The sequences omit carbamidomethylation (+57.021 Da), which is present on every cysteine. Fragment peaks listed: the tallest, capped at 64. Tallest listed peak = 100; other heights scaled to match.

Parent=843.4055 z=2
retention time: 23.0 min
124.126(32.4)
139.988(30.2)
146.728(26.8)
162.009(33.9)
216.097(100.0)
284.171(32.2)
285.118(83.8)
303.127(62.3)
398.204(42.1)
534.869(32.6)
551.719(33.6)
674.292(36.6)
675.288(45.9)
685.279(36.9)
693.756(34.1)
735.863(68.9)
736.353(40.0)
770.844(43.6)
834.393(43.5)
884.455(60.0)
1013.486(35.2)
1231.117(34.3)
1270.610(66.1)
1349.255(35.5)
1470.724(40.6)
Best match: SQSIEQESQEKQHK
Confidence: good
Mods: none; Chemical formula: C68H112N22O28; Theoretical neutral mass: 1684.8016 Da; Precursor error: -3.1 ppm; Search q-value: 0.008; Source protein: Pre-mRNA-splicing factor 38B (PRPF38B, Q5VTL8); Taxon: Homo sapiens; Neutral mass: 1684.796 Da; Residues whose order the peaks leave open: S1-Q2, E5-Q6, S8-Q12, H13-K14
Marked peaks:
216.097 b2
285.118 b3-H2O
735.863 y12++
1270.610 y10
303.127 b3
884.455 y7
834.393 prec-H2O++
398.204 b4-H2O
1470.724 y12
1013.486 y8
284.171 y2

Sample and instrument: The study covers Homo sapiens and Mus musculus. Digestion protease: trypsin. Data were collected on Q Exactive.